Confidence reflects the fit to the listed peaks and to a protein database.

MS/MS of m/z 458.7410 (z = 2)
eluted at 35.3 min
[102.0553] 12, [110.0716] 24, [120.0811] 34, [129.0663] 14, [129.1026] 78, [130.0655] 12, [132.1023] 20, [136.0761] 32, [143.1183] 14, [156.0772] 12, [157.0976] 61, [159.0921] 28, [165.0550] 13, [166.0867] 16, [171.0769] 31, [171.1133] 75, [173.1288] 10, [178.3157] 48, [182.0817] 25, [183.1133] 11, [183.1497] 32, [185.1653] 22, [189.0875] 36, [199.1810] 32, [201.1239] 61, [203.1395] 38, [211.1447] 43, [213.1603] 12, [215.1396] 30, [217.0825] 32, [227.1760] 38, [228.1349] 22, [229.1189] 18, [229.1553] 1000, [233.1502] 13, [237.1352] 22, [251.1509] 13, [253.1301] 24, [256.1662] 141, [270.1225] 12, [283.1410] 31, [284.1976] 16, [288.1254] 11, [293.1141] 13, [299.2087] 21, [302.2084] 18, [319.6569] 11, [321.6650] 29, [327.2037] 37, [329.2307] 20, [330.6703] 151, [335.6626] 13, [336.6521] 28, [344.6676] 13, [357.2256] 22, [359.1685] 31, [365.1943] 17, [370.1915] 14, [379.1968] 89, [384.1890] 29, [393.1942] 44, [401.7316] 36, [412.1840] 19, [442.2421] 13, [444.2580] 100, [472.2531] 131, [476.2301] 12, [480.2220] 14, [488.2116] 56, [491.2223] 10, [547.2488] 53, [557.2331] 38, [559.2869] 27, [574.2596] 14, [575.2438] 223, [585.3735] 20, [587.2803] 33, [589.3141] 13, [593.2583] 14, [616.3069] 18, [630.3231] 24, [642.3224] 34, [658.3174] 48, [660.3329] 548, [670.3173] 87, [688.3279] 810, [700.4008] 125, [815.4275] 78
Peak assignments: [(132.10, "y1"), (173.13, "int(SL-28)"), (183.11, "int(SL-18)"), (189.09, "a2"), (201.12, "int(SL)"), (211.14, "y2-18"), (217.08, "b2"), (229.16, "y2"), (288.13, "b5(2+)"), (335.66, "b6-18(2+)"), (344.67, "b6(2+)"), (357.23, "int(RSL)"), (359.17, "int(DRS)"), (384.19, "b7-18(2+)"), (393.19, "b7(2+)"), (472.25, "int(DRSL)"), (488.21, "b4"), (547.25, "a5"), (557.23, "b5-18"), (575.24, "b5"), (585.37, "y5"), (660.33, "a6"), (670.32, "b6-18"), (688.33, "b6"), (700.40, "y6"), (815.43, "y7")]
Putative peptide: TDDRSLPL
Confidence: confident, 99%
Alternative assignments: none close
Modifications: none
Molecular formula: C38H65N11O15
Cleavages seen: 7 of 7
Cleavage: one end was not made by the enzyme

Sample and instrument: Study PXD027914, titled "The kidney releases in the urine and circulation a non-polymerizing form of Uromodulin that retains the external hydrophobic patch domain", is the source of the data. The sample was obtained from Homo sapiens. The digesting enzyme was chymotrypsin. MS2 fragmentation method: HCD.